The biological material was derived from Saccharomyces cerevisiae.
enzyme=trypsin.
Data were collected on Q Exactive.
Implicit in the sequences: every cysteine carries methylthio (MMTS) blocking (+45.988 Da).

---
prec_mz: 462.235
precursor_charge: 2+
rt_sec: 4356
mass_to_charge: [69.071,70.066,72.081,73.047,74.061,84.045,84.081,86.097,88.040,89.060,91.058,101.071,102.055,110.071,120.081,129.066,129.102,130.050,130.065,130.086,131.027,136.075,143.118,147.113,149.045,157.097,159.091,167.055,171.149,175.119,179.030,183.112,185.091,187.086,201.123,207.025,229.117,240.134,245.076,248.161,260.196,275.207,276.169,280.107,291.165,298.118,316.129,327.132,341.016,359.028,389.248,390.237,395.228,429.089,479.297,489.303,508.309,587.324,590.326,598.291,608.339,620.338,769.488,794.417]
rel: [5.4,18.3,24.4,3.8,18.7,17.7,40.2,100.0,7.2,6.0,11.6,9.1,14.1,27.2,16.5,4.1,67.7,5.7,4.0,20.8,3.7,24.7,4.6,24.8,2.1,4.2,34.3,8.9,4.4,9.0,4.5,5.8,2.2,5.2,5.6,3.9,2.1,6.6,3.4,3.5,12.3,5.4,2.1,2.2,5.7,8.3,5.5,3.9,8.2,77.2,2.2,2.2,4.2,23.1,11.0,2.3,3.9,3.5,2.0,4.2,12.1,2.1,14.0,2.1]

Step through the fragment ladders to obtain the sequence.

Precursor neutral mass is 922.455 Da (m/z 462.235, charge state 2+).

y ladder as read from the C-terminus, with water plus a proton (19.018) as the base:
y1 147.113: +128.095 = K
y2 275.207: +128.094 = K
y4 479.297: +204.090 = a gap (could be F + G, in either order)
y5 608.339: +129.042 = E
y6 794.417: +186.078 = W
What remains between the final y ion and the whole peptide (MH+)? 129.05 = perhaps E

With a proton (1.007) as the starting point, the b ladder from the N-terminus reads:
b1 130.050: +129.043 = perhaps E
b2 316.129: +186.079 = W

That gives <gap 129.043>WE<gap 204.090>KK; these steps do not settle the rest.

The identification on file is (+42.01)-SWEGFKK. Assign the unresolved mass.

129.043 Da is (+42.01)-S, whose residues add up to 129.043.
204.090 Da is GF, whose residues add up to 204.090.
The peptide's calculated mass is 922.455 Da.

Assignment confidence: 99%
Peak labels:
84.045 → immonium E-18
84.081 → immonium K-17
102.055 → a(1)
120.081 → immonium F
129.102 → y(1)-18
130.050 → b(1)
130.086 → y(1)-17
147.113 → y(1)
159.091 → immonium W
275.207 → y(2)
298.118 → b(2)-18
316.129 → b(2)
479.297 → y(4)
590.326 → y(5)-18
608.339 → y(5)
794.417 → y(6)